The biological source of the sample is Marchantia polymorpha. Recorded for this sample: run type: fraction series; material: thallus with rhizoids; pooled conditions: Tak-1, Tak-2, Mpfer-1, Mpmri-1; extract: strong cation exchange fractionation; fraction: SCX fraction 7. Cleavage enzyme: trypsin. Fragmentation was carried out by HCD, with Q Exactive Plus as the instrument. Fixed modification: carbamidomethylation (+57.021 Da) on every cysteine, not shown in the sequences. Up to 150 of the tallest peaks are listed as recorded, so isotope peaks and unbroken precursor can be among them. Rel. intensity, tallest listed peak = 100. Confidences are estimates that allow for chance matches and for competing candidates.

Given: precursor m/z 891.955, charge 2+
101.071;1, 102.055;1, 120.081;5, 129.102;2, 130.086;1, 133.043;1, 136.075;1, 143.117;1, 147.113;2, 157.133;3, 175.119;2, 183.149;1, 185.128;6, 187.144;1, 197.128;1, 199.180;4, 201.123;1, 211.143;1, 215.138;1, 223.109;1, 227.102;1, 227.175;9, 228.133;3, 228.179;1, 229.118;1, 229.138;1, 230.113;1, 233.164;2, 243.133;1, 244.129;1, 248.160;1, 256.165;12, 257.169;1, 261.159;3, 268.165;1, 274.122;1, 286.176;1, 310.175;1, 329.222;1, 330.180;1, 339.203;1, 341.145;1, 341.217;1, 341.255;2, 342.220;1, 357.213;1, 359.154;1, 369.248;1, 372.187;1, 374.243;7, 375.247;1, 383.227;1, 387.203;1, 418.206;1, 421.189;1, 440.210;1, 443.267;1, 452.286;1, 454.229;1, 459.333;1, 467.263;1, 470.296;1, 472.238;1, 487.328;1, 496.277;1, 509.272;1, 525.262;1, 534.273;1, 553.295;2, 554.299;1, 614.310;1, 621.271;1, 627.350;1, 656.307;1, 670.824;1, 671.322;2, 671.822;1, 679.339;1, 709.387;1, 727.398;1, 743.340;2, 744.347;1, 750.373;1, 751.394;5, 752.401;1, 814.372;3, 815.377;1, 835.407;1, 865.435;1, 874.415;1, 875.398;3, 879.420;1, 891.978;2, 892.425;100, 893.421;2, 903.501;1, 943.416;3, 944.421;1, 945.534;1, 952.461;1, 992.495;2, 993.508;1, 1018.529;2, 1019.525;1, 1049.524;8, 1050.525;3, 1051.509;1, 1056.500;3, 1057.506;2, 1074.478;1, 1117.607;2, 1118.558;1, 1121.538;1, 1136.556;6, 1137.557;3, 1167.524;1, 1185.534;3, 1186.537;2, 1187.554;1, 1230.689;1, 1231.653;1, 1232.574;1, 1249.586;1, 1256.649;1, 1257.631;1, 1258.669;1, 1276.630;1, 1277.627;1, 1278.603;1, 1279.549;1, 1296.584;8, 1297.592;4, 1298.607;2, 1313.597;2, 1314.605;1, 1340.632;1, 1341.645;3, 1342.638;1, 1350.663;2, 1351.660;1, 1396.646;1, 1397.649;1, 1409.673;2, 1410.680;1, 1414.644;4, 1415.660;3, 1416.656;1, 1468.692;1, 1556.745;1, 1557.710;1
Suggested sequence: LLFLCSPSNPTGSVYK, 99%
Mods: only the fixed ones; Formula: C81H127N19O24S; Calculated mass: 1781.9022 Da; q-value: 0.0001; Observed mass: 1781.895 Da; Order taken from the database: P10-T11, S13-V14
Explained peaks: 120.081 is imm F, 129.102 is y1-H2O, 130.086 is y1-NH3, 133.043 is imm C(cam), 136.075 is imm Y, 147.113 is y1, 199.180 is a2, 227.175 is b2, 228.179 is b2 iso1, 244.129 is internal GSV, 310.175 is y2, 374.243 is b3, 375.247 is b3 iso1, 421.189 is internal FLC, 459.333 is a4, 487.328 is b4, 496.277 is y4, 525.262 is y10^2, 534.273 is internal LFLC, 553.295 is y5, 554.299 is y5 iso1, 751.394 is y7, 752.401 is y7 iso1, 835.407 is y15^2, 865.435 is y8, 952.461 is y9, 1049.524 is y10, 1050.525 is y10 iso1, 1136.556 is y11, 1137.557 is y11 iso1, 1279.549 is y12-NH3, 1296.584 is y12, 1297.592 is y12 iso1, 1409.673 is y13, 1410.680 is y13 iso1, 1556.745 is y14